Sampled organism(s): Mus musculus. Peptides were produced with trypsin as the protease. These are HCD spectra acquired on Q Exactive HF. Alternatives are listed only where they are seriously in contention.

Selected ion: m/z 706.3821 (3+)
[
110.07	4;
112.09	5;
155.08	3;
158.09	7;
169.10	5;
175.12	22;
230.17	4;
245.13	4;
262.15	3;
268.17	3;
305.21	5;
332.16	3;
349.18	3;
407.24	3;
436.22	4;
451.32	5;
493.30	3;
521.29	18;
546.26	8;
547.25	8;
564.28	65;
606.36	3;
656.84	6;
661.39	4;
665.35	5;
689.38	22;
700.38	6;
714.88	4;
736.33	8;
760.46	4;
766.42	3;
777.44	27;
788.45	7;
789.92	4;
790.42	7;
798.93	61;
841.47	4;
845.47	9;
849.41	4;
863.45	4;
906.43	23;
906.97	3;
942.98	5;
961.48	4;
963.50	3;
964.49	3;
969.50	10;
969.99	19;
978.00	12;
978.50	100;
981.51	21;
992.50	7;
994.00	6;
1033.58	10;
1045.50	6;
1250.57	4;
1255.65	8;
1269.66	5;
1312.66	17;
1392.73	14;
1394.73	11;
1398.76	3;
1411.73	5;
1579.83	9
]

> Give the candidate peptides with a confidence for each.
[+304.2071]-SEPAVGPLRGLGDQSSSR (confidence 99%)

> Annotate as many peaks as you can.
imm. R-NH3 at 112.09, int GP at 155.08, y1-NH3 at 158.09, int PA at 169.10, y1 at 175.12, y2-NH3 at 245.13, y2 at 262.15, int PAV at 268.17, cleaved tag at 305.21, y3-NH3 at 332.16, y3 at 349.18, y4 at 436.22, a2 at 493.30, b2 at 521.29, y5-H2O at 546.26, y5-NH3 at 547.25, y5 at 564.28, b9 2+ at 606.36, y13-NH3 2+ at 656.84, a4 at 661.39, y13 2+ at 665.35, b4 at 689.38, precursor-H2O 3+ at 700.38, y14 2+ at 714.88, y7 at 736.33, a5 at 760.46, b13 2+ at 777.44, b5 at 788.45, y16-H2O 2+ at 789.92, y16-NH3 2+ at 790.42, y16 2+ at 798.93, b14 2+ at 841.47, b6 at 845.47, y8 at 849.41, y17 2+ at 863.45, y9 at 906.43, b17-NH3 2+ at 963.50, y10-NH3 at 1045.50, y12-NH3 at 1255.65, y13-NH3 at 1312.66, y14-NH3 at 1411.73, y16-NH3 at 1579.83

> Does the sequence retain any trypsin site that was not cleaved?
Total missed: 1 (after R9).